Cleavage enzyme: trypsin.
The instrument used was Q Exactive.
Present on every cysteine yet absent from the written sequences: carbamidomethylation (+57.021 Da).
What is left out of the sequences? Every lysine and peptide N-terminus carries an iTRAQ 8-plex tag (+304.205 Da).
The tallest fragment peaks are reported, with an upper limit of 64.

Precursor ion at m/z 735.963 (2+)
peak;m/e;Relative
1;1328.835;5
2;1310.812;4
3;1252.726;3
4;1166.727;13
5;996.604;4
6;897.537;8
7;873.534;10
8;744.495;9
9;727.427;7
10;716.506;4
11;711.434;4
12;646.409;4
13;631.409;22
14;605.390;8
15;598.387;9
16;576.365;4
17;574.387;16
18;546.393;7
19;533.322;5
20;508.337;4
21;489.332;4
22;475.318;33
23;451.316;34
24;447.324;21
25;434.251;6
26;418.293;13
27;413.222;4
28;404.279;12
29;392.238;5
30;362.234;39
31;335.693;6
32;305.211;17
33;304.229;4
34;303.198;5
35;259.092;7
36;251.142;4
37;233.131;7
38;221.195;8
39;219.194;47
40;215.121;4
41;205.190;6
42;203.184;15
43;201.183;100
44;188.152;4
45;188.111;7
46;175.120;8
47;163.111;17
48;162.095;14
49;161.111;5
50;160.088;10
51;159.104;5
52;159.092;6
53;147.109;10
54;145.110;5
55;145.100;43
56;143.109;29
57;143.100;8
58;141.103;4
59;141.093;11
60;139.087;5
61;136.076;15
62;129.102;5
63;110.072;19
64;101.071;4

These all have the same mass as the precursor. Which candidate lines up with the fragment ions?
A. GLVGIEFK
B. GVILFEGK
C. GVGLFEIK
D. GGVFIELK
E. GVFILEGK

Result: A, GLVGIEFK. In terms of matched b and y ions, the counts are 11 for A, 5 for B, 3 for C, 2 for D and 3 for E.

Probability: 0.99
Peak assignments: 305.211 [whole tag]; 362.234 [b1]; 447.324 [a2]; 451.316 [y1]; 475.318 [b2]; 546.393 [a3]; 574.387 [b3]; 598.387 [y2]; 631.409 [b4]; 727.427 [y3]; 744.495 [b5]; 873.534 [b6]; 897.537 [y5]; 996.604 [y6]